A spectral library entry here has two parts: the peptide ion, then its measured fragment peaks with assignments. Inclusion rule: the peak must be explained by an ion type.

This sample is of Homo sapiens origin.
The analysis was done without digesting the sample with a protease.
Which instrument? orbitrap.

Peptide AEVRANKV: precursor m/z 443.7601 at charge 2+
84.082 ... 1435 (imm K-NH3);
102.056 ... 537 (imm E);
118.087 ... 923 (y1);
173.093 ... 3435 (a2);
201.088 ... 2717 (b2);
246.182 ... 563 (y2);
294.186 ... 381 (y5^2);
376.215 ... 500 (b7-H2O^2);
376.710 ... 594 (b7-NH3^2);
434.755 ... 706 (p-H2O^2);
441.258 ... 333 (int. VRAN);
456.258 ... 573 (b4);
470.286 ... 582 (int. RANK);
527.291 ... 338 (b5);
587.365 ... 892 (y5);
613.346 ... 508 (a6);
641.339 ... 3423 (b6);
669.404 ... 1544 (y6-NH3);
686.433 ... 3645 (y6);
769.435 ... 1243 (b7);
886.512 ... 9999 (p)
How sure: very high

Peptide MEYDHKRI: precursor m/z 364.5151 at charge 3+
84.044 ... 937 (imm E-H2O);
84.082 ... 1988 (imm K-NH3);
86.097 ... 2583 (imm L/I);
102.056 ... 734 (imm E);
104.054 ... 6454 (imm M);
110.072 ... 2585 (imm H);
136.076 ... 1686 (imm Y);
233.096 ... 1183 (a2);
261.090 ... 623 (b2);
288.204 ... 1198 (y2);
334.697 ... 685 (y5^2);
407.225 ... 823 (y6-H2O^2);
416.228 ... 1582 (y6^2);
416.298 ... 2275 (y3);
553.359 ... 9999 (y4);
668.386 ... 1379 (y5);
942.480 ... 5473 (y7-H2O);
960.492 ... 1940 (y7)
How sure: very high

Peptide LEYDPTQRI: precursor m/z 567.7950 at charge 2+
86.097 ... 3325 (imm L/I);
102.056 ... 326 (imm E);
136.076 ... 1012 (imm Y);
215.139 ... 3901 (a2);
243.135 ... 2986 (b2);
251.104 ... 237 (int. YD-CO);
279.098 ... 367 (int. YD);
288.204 ... 125 (y2);
416.263 ... 202 (y3);
517.313 ... 217 (y4);
596.352 ... 245 (y5-H2O);
597.337 ... 332 (y5-NH3);
614.363 ... 9999 (y5);
729.390 ... 1225 (y6);
892.453 ... 3549 (y7);
1021.495 ... 856 (y8)
How sure: very high